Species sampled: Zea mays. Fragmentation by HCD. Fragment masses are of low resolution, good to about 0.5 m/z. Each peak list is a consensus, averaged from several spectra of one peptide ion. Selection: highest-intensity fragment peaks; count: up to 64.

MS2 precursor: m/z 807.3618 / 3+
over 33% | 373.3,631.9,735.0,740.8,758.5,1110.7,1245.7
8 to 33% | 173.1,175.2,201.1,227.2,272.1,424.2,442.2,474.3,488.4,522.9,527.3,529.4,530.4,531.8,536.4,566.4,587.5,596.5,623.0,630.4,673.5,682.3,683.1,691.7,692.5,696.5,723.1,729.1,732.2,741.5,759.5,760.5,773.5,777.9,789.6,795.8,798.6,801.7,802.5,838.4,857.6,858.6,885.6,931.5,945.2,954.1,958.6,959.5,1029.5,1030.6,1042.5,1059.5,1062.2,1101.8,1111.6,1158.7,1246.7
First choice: AEPSEHDNSAHSEATVQTPQER [0.99]
Mods: none
Chemical formula: C97H150N32O41
Calculated monoisotopic mass: 2419.0636 Da
Explained intensity: 53%
Interpreted peaks:
y1 175.2
y4 529.4
y5 630.4
y6 758.5
y7 857.6
y8 958.6
y9 1029.5
y10 1158.7
y11 1245.7
y16++ 885.6
y17++ 954.1
y19++ 1062.2
y20++ 1110.7
y20+++ 740.8
b2 201.1
b12++ 631.9
b13++ 696.5
b14++ 732.2
y6-NH3 741.5
y17-H2O++ 945.2
b14-H2O++ 723.1
b15-H2O++ 773.5
a2 173.1
prec-H2O+++ 801.7
y4 M+1 530.4
y6 M+1 759.5
y7 M+1 858.6
y8 M+1 959.5
y9 M+1 1030.6
y11 M+1 1246.7